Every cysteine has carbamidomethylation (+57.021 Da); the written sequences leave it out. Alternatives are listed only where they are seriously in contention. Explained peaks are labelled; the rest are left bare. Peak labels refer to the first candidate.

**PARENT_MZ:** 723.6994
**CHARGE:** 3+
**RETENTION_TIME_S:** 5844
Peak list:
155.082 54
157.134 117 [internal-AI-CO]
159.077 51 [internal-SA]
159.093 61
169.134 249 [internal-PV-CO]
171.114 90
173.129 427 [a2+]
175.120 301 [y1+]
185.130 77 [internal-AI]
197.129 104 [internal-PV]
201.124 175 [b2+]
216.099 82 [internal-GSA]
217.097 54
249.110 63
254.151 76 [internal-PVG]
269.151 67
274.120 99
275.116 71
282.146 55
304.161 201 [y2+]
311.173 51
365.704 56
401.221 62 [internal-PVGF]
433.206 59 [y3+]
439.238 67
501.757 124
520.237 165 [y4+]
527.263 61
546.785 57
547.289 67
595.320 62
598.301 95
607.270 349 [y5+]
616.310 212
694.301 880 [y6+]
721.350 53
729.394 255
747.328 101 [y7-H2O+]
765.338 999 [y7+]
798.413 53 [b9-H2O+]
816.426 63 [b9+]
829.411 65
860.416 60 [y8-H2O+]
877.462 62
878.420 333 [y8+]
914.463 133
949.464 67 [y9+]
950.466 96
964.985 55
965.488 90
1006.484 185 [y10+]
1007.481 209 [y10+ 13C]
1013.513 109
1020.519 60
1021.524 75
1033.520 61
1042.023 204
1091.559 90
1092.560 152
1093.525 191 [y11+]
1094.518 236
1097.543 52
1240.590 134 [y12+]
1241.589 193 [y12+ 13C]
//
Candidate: SLPVGFGSAIFSGALASSSEER (high, 99%)
Molecular formula: C95H149N25O33
Calculated monoisotopic mass: 2168.0750 Da
Precursor error: +0.6 ppm
Backbone bonds with an ion: 14 of 21
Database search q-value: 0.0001
Species: Chlamydomonas reinhardtii
Precursor neutral mass: 2168.076 Da
Order taken from the database: S1-L2, P3-A9

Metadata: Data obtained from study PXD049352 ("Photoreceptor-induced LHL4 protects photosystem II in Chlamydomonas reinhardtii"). The analysed material came from Chlamydomonas reinhardtii. Protease for the digest: trypsin. The instrument was Orbitrap Exploris 480.